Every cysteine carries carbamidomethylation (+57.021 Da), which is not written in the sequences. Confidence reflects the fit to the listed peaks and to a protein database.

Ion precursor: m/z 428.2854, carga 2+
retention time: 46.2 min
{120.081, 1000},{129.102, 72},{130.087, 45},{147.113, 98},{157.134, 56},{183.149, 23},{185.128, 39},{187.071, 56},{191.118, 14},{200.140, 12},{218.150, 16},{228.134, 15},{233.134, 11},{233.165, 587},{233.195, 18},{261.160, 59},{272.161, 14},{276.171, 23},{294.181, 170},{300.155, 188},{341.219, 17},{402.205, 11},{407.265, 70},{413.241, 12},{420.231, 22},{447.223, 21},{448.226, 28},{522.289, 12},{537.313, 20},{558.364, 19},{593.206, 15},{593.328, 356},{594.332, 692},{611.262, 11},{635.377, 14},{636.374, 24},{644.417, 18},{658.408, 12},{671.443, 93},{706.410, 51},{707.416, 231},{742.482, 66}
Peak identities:
- y1, 147.113
- y2, 218.150
- y5, 558.364
- y6, 671.443
- y7, 742.482
- b2, 185.128
- y1-H2O, 129.102
- y1-NH3, 130.087
- y2-H2O, 200.140
- a2, 157.134
Possible peptides:
#1 LALNLLAK (90%)
Theoretical neutral mass: 854.5589 Da | Intensity explained: 12% | Bonds covered: 5 of 7 | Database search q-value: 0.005 | Order not fixed by the main ion series: N4-L6

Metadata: Biological source: Scophthalmus maximus. Sample conditions: material: liver lipid droplets; time: 48 hours post-injection; treatment: PBS injection (control). The proteins were cleaved with trypsin. Acquisition details: instrument Q Exactive HF, fragmentation HCD.